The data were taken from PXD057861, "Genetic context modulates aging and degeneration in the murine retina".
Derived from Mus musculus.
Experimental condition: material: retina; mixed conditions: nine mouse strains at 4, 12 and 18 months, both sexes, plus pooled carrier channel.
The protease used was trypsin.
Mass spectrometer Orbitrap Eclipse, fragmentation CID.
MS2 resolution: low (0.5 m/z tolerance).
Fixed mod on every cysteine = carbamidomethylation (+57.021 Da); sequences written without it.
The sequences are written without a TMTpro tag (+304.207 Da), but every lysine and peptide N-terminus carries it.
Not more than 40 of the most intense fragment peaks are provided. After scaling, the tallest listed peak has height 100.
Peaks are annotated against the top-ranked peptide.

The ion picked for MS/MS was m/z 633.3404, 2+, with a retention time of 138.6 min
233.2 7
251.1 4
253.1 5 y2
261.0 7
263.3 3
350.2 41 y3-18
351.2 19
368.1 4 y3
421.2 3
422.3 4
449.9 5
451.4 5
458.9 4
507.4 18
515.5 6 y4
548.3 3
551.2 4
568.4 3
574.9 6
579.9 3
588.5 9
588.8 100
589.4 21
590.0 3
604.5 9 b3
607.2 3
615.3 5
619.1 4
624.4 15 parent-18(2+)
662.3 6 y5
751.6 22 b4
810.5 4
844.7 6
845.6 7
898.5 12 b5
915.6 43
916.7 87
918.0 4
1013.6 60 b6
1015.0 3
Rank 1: VSIFFDYA
Certainty: 98%
Elemental formula: C56[13C]7H89N9[15N]2O16
Theoretical neutral mass: 1264.6664 Da
Mass error: -0.1 ppm
Explained intensity: 31%
Bonds covered: 4 of 7
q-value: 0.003
Neutral mass: 1264.666 Da
Residues the ladder does not order: V1-I3, Y7-A8